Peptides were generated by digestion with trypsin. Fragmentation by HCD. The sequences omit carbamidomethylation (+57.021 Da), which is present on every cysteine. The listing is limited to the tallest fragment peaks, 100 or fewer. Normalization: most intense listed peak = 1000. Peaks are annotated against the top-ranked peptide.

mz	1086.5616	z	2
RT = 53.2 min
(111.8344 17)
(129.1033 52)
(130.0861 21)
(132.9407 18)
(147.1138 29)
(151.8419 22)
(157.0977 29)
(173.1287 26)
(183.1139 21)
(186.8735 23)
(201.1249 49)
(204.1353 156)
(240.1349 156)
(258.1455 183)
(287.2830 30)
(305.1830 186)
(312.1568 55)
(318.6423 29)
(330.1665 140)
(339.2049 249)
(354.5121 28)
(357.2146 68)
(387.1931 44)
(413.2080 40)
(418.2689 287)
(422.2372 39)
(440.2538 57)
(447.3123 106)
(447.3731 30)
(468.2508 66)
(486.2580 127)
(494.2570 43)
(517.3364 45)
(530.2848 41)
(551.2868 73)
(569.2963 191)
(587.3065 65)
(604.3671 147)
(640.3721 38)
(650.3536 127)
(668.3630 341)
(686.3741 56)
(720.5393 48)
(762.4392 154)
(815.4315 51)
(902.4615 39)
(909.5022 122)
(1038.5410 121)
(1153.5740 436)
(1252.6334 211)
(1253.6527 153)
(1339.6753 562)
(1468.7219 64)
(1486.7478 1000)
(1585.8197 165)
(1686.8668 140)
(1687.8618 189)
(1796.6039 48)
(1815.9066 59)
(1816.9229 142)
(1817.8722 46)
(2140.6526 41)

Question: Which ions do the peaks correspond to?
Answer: 147.11 = y1; 204.14 = y2; 305.18 = y3; 418.27 = y4; 517.34 = y5; 604.37 = y6; 762.44 = y8; 909.50 = y9; 1038.54 = y10; 1153.57 = y11; 1339.68 = y13; 1486.75 = y14; 1585.82 = y15; 1686.87 = y16; 1815.91 = y17; 157.10 = b2; 258.15 = b3; 357.21 = b4; 486.26 = b5; 587.31 = b6; 686.37 = b7; 130.09 = y1-NH3; 240.13 = b3-H2O; 339.20 = b4-H2O; 468.25 = b5-H2O; 569.30 = b6-H2O; 668.36 = b7-H2O; 815.43 = b8-H2O; 902.46 = b9-H2O; 129.10 = a2; 173.13 = int VT-CO; 183.11 = int VT-H2O; 201.12 = int VT; 312.16 = int TVE-H2O; 330.17 = int TVE; 1687.86 = y16 isotope

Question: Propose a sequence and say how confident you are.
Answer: GVTVETVFSVDEFSASVLTGK
Confidence: 0.99

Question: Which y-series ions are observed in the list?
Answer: y1, y2, y3, y4, y5, y6, y8, y9, y10, y11, y13, y14, y15, y16 and y17.